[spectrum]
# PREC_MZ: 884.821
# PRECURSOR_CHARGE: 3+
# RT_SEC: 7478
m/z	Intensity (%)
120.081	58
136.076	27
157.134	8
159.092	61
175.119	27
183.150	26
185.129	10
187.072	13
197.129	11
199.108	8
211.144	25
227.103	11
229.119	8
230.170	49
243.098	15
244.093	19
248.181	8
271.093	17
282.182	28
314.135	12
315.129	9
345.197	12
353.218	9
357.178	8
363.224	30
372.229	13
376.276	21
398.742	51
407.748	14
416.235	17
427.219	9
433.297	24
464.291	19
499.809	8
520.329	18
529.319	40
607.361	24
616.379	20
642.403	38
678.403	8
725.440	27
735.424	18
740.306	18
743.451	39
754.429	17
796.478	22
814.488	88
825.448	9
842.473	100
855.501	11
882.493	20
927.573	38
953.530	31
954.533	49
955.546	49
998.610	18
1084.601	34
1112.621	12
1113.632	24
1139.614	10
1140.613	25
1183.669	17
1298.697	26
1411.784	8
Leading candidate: (tmt)-DAILTALADQLDVEIPESLLQR (probable, 90%)
Molecular formula: C114[13C]4H199N28[15N]O39; Calculated monoisotopic mass: 2651.4585 Da; Cleavages seen: 16 of 21; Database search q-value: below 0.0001; Precursor neutral mass: 2651.441 Da; Order not fixed by the main ion series: E14-I15, P16-E17, S18-Q21
What each peak is: y7+ at 842.473; b6+ at 814.488; whole tag at 230.170; b3+ at 529.319; b5+ at 743.451; b4+ at 642.403; b7+ at 927.573; y9+ at 1084.601; y1+ at 175.119; b5-H2O+ at 725.440; y11+ at 1298.697; int IP-CO at 183.150; int IP at 211.144; b9+ at 1113.632; b6-H2O+ at 796.478; y5+ at 616.379; int DQ at 244.093; b8+ at 998.610; b2+ at 416.235; y10+ at 1183.669; int AD at 187.072; int PES at 314.135; b1+ at 345.197; int PE at 227.103; int AI at 185.129; int ADQ at 315.129; int IPES at 427.219; y7-NH3+ at 825.448; int PE-CO at 199.108; int LD at 229.119; int AI-CO at 157.134; int DQL at 357.178; y12+ at 1411.784
Apparently also in the isolation window: (tmt)-FSLTGFAWPLAAFQEFSSGK(tmt) [z=3] - y1+ at 376.276; y2+ at 433.297; y3+ at 520.329; y4+ at 607.361; b4+ at 678.403; b5+ at 735.424; y5+ at 754.429; b6+ at 882.493; b7+ at 953.530; b8+ at 1139.614

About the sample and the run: The sample was obtained from Synechococcus elongatus PCC 7942 = FACHB-805. The study installs and optimizes an orthogonal degron system for inducible, controlled protein degradation in the cyanobacterium Synechococcus elongatus PCC 7942. Proteome-wide effects were assessed by TMT-labelled quantitative proteomics comparing uninduced cultures with cultures induced for 2 h and 4 h, three replicates each, all multiplexed in one run. Sample conditions: strain: PCC 7942; method: TMT labelling, nanoLC-MS/MS Q Exactive HF-X, HCD DDA; mixed conditions: uninduced, 2 h induced, 4 h induced degron system (3 replicates each). Proteins were subjected to digestion with trypsin.